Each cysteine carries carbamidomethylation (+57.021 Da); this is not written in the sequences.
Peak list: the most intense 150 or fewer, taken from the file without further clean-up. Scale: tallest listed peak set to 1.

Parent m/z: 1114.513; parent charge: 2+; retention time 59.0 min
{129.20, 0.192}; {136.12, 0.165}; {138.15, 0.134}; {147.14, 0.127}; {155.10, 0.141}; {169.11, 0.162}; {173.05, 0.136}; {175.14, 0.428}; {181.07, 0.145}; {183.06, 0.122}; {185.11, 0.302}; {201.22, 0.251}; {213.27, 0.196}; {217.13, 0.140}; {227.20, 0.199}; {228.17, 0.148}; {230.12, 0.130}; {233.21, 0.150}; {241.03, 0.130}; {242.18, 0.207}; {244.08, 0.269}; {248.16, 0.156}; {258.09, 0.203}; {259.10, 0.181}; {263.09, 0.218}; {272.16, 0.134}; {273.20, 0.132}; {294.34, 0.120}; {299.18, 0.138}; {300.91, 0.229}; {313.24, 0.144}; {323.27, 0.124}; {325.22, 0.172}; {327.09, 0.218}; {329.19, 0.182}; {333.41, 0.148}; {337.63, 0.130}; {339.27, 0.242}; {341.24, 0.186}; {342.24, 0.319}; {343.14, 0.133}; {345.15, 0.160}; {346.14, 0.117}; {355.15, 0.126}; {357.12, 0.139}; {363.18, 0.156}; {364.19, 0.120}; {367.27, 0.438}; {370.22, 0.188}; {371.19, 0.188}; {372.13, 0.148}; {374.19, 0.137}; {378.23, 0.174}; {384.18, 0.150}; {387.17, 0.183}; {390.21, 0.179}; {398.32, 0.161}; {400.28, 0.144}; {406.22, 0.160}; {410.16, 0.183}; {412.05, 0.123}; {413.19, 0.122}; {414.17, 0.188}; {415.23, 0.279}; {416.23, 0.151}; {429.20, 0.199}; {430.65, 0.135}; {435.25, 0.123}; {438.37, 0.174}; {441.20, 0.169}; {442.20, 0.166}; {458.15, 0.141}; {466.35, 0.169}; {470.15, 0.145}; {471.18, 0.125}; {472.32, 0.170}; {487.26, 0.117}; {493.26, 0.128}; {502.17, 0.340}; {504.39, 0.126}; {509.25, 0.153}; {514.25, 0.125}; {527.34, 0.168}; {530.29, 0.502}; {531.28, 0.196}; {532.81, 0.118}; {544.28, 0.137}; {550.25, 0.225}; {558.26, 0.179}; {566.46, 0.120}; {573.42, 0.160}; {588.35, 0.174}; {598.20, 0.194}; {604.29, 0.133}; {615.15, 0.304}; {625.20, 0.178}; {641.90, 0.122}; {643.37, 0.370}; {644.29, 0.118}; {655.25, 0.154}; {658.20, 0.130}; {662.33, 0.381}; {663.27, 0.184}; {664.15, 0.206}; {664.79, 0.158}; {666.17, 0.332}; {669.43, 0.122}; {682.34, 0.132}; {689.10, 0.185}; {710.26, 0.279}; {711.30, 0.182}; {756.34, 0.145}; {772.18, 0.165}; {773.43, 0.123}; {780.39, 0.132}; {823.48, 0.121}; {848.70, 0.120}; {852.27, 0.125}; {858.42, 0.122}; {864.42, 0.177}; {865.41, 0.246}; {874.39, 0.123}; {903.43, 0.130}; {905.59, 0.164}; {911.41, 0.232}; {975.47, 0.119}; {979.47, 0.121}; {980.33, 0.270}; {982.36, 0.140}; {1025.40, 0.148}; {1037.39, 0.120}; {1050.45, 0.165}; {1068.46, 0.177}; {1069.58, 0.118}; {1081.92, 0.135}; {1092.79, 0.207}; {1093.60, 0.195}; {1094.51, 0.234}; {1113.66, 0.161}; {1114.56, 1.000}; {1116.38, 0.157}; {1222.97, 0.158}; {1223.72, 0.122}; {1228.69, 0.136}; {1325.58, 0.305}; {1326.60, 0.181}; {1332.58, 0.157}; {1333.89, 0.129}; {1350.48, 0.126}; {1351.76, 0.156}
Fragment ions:
* 147.14 = y1
* 493.26 = y4
* 550.25 = y5
* 710.26 = y6
* 823.48 = y7
* 1068.46 = y10
* 1325.58 = y12
* 230.12 = b3
* 367.27 = b4
* 530.29 = b5
* 643.37 = b6
* 756.34 = b7
* 903.43 = b8
* 979.47 = y9-H2O
* 136.12 = immonium Y
* 531.28 = b5 13C
* 644.29 = b6 13C
* 1069.58 = y10 13C
* 1326.60 = y12 13C
Possible sequences:
- TGAHYILFPCASSLCGCSVK 98%
Formula: C96H150N26O29S3
Explained intensity: 15%
Measured neutral mass: 2227.011 Da

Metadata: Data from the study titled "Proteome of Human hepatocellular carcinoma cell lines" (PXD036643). Biological source: Homo sapiens. Recorded for this sample: run type: fraction series; strain: HCCLM3; material: cultured cells; health: hepatocellular carcinoma; medium: DMEM with 10% fetal bovine serum; extract: whole-cell lysate tryptic peptides, high-pH reversed-phase fractionated; fraction: 1. The peptides come from proteins digested with trypsin. MS2 spectra: HCD, acquired on Q Exactive HF. Fragments were measured at unit resolution, so match them within 0.5 m/z.